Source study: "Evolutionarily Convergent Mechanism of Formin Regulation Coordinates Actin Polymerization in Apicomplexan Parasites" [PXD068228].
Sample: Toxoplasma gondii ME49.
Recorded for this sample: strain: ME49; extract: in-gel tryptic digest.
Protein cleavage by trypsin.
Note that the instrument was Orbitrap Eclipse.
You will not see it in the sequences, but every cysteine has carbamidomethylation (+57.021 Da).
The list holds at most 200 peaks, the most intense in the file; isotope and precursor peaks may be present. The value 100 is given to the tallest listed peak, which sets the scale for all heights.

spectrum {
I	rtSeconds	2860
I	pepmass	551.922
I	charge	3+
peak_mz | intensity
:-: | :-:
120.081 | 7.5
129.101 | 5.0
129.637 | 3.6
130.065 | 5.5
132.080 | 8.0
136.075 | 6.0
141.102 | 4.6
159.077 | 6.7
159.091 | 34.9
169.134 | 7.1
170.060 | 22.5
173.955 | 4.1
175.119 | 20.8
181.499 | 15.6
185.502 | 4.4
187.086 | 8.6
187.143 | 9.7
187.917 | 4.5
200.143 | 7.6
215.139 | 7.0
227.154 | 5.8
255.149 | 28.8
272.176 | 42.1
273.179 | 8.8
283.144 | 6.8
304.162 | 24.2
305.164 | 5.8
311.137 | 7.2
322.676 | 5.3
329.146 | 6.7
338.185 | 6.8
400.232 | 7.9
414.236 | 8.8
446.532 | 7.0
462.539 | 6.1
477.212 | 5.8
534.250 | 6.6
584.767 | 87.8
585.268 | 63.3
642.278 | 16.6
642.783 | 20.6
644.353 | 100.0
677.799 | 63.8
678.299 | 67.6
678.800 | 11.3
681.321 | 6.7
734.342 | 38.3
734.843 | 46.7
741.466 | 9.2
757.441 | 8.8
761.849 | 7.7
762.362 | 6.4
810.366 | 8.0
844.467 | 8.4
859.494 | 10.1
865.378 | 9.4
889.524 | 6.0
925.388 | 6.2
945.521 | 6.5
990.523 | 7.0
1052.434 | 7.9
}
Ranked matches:
  WIADSRDEFTEER (99%)
Formula: C71H104N20O26
Bond coverage: 10 of 12
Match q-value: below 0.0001
Taxon: Toxoplasma gondii
Observed mass: 1652.744 Da
Assignments:
| m/z | ion |
|---|---|
| 175.119 | y1 |
| 304.162 | y2 |
| 534.250 | y4 |
| 681.321 | y5 |
| 810.366 | y6 |
| 925.388 | y7 |
| 584.767 | y9^2 |
| 642.278 | y10^2 |
| 677.799 | y11^2 |
| 734.342 | y12^2 |
| 272.176 | a2 |
| 120.081 | F immonium |
| 159.091 | W immonium |
| 273.179 | a2 M+1 |
| 305.164 | y2 M+1 |
| 585.268 | y9^2 M+1 |
| 642.783 | y10^2 M+1 |
| 678.299 | y11^2 M+1 |
| 678.800 | y11^2 M+2 |
| 734.843 | y12^2 M+1 |